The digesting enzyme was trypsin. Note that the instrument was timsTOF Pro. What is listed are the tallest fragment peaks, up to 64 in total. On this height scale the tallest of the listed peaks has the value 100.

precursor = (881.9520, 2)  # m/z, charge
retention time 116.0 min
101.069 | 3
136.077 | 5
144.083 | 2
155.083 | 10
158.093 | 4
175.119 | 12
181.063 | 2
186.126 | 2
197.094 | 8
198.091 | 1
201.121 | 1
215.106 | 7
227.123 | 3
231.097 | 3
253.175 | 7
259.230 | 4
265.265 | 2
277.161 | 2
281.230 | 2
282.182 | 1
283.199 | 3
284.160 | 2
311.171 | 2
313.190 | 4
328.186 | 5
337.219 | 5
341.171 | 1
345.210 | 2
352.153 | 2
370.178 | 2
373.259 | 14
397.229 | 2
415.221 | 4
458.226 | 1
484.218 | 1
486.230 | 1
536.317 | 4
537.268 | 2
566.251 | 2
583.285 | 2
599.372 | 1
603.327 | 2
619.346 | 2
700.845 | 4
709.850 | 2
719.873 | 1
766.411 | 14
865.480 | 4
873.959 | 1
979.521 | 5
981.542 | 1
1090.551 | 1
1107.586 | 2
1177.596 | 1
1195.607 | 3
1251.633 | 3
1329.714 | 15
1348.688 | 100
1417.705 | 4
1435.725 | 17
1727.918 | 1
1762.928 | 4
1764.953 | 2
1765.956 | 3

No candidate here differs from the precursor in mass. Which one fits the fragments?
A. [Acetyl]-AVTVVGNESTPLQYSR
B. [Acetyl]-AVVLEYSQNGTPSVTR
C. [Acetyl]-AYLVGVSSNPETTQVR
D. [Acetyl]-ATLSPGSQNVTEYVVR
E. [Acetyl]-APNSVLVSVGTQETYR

[Acetyl]-ATLSPGSQNVTEYVVR, candidate D.

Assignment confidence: 0.99
Peaks accounted for:
y12: 1348.69
y13: 1435.73
y6: 766.41
y3: 373.26
y1: 175.12
PG internal: 155.08
b2-H2O: 197.09
b2: 215.11
b3: 328.19
y8: 979.52
immonium Y: 136.08
b4: 415.22
y1-NH3: 158.09
y7: 865.48
y13-H2O: 1417.71
y4: 536.32
TE internal: 231.10
y11: 1251.63
y9: 1107.59
PGSQNV internal: 583.29
y13-NH3++: 709.85
y10-NH3: 1177.60
y9-NH3: 1090.55
PGSQN internal: 484.22